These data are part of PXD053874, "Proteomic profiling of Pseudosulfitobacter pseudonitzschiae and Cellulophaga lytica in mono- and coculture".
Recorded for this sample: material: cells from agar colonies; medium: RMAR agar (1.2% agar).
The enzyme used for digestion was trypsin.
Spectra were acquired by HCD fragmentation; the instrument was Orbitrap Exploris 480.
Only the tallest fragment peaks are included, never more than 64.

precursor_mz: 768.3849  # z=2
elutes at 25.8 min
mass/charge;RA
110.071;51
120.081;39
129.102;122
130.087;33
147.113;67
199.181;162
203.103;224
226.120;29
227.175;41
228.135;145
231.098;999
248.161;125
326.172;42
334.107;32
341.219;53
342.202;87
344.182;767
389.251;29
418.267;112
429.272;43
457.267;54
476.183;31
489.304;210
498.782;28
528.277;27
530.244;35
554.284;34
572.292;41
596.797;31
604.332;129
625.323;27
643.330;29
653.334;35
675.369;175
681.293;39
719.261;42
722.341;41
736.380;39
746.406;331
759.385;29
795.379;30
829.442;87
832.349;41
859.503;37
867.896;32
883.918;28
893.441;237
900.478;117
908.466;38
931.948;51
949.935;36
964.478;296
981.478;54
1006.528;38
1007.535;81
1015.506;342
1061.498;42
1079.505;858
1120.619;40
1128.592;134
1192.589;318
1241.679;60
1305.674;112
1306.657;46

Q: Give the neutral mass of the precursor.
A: Taking the proton mass 1.00728 off the m/z and then multiplying by 2 gives 1534.755 Da.

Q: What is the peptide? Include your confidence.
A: TELIDAM[+15.9949]AADAGITK (firm, 99%)

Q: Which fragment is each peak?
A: b2 at 231.10, y11 at 1079.51, b3 at 344.18, y11-CH4SO at 1015.51, y8 at 746.41, y12 at 1192.59, y10 at 964.48, y9 at 893.44, a2 at 203.10, y5 at 489.30, y7 at 675.37, int(LI-CO) at 199.18, y12-CH4SO at 1128.59, y6 at 604.33, y2 at 248.16, y1-H2O at 129.10, y10-CH4SO at 900.48, y4 at 418.27, y13 at 1305.67, int(LID) at 342.20, y9-CH4SO at 829.44, y1 at 147.11, y13-CH4SO at 1241.68, b4 at 457.27, a4 at 429.27, y11-H2O at 1061.50, b3-H2O at 326.17, int(LI) at 227.18, b5 at 572.29, y13(2+) at 653.33, b5-H2O at 554.28, y1-NH3 at 130.09, int(DAM[+15.9949]) at 334.11, y12(2+) at 596.80, b6 at 643.33, precursor-H2O(2+) at 759.39, b6-H2O at 625.32

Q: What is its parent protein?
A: Histone family protein DNA-binding protein (Celly_3180, F0REI2, Cellulophaga lytica), residues 4 to 18.

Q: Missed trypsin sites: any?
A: There are none.

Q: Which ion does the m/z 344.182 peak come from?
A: m/z 344.182: b3, the first 3 residues (TEL), charge 1+.

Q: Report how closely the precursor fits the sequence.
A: Theoretical m/z = 768.3847, thus error = +0.2 ppm.